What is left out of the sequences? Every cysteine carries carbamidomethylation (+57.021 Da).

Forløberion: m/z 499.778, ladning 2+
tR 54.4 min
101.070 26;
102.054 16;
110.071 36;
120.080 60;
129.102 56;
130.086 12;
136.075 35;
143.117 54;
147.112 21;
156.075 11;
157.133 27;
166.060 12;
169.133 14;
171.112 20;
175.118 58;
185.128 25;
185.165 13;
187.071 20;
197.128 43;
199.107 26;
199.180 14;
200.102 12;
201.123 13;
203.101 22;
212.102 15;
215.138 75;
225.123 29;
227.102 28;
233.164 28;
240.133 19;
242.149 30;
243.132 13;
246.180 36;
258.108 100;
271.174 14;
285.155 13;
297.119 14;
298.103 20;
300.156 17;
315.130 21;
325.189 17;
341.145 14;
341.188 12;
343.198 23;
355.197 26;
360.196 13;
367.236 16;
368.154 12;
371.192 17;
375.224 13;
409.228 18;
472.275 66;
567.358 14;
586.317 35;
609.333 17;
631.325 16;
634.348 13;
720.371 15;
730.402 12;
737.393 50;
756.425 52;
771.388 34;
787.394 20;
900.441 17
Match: ELGLNPEKV
Match probability: 99%
Modifications: none
Chemical formula: C44H75N11O15
Matched intensity: 25%
Bonds covered: 6 of 8
From protein: Acetyl-CoA acetyltransferase, cytosolic (ACAT2, Q9BWD1)
Taxon: Homo sapiens
Neutral mass: 997.541 Da
Peptide ends: one end was not made by the enzyme
Order taken from the database: E1-L2, K8-V9
Assignments: y2 +KV 246.180, y3 +E 375.224, y4 +P 472.275, y5 +N 586.317, y7 +GL 756.425, b2 +EL 243.132, b3 +G 300.156, y5-NH3^2 285.155, b2-H2O 225.123, a1 102.054, a2 215.138, internal-LNP 325.189, internal-NPE 341.145, internal-PEK 355.197

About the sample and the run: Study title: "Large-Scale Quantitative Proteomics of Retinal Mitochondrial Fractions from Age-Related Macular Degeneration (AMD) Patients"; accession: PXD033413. Origin (species): Homo sapiens. Conditions of this sample: material: retinal pigment epithelium, organelle-enriched fraction; clinical group: early AMD (Minnesota Grading System stage 2). Protease for the digest: trypsin. Instrument | Orbitrap Fusion Lumos.